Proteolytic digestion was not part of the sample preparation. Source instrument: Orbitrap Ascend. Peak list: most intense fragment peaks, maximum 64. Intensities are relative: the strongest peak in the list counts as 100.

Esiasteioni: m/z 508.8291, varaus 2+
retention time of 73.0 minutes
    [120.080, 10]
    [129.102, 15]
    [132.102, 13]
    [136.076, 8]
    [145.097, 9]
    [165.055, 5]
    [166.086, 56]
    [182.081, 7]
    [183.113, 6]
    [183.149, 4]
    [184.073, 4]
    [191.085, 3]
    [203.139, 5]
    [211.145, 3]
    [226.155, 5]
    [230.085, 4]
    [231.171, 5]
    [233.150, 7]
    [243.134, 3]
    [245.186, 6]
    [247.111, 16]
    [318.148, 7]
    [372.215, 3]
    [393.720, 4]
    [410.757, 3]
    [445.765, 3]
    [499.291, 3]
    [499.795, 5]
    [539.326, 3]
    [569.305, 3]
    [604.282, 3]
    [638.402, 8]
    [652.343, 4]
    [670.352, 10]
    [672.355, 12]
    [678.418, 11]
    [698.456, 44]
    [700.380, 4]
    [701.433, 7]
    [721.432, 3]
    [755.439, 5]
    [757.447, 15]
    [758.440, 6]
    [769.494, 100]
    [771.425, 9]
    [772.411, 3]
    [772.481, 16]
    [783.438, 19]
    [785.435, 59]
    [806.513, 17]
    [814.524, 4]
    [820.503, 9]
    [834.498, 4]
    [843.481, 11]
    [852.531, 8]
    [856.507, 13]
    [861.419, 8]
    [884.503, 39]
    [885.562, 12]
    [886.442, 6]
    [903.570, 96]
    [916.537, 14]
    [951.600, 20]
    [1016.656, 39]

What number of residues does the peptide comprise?
The peptide is 9 residues long.

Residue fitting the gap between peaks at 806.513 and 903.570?
A gap of 97.057 fits proline (P), residue mass 97.053.

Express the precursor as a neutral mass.
The value is 1015.644 Da, the product of (m/z − 1.00728) and 2.

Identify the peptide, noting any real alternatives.
1. IPKSKFLAL [firm, 99%]

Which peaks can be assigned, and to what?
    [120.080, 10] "immonium F"
    [129.102, 15] "?"
    [132.102, 13] "y1"
    [136.076, 8] "?"
    [145.097, 9] "?"
    [165.055, 5] "?"
    [166.086, 56] "?"
    [182.081, 7] "?"
    [183.113, 6] "?"
    [183.149, 4] "a2"
    [184.073, 4] "?"
    [191.085, 3] "?"
    [203.139, 5] "y2"
    [211.145, 3] "b2"
    [226.155, 5] "?"
    [230.085, 4] "?"
    [231.171, 5] "?"
    [233.150, 7] "?"
    [243.134, 3] "?"
    [245.186, 6] "?"
    [247.111, 16] "?"
    [318.148, 7] "?"
    [372.215, 3] "?"
    [393.720, 4] "?"
    [410.757, 3] "?"
    [445.765, 3] "?"
    [499.291, 3] "?"
    [499.795, 5] "?"
    [539.326, 3] "?"
    [569.305, 3] "?"
    [604.282, 3] "?"
    [638.402, 8] "?"
    [652.343, 4] "?"
    [670.352, 10] "?"
    [672.355, 12] "?"
    [678.418, 11] "y6"
    [698.456, 44] "?"
    [700.380, 4] "?"
    [701.433, 7] "b6"
    [721.432, 3] "?"
    [755.439, 5] "?"
    [757.447, 15] "?"
    [758.440, 6] "?"
    [769.494, 100] "?"
    [771.425, 9] "?"
    [772.411, 3] "?"
    [772.481, 16] "?"
    [783.438, 19] "?"
    [785.435, 59] "?"
    [806.513, 17] "y7"
    [814.524, 4] "b7"
    [820.503, 9] "?"
    [834.498, 4] "?"
    [843.481, 11] "?"
    [852.531, 8] "?"
    [856.507, 13] "?"
    [861.419, 8] "?"
    [884.503, 39] "?"
    [885.562, 12] "b8"
    [886.442, 6] "?"
    [903.570, 96] "y8"
    [916.537, 14] "?"
    [951.600, 20] "?"
    [1016.656, 39] "prec"
Likely interfering peptide: VM[+15.9949]APRTVLL, charge 2, m/z 508.30; its peaks: y2 245.186, b2 247.111, b3 318.148, b6 672.355, y6 698.456, y7 769.494, b7 771.425, b8 884.503, y8 916.537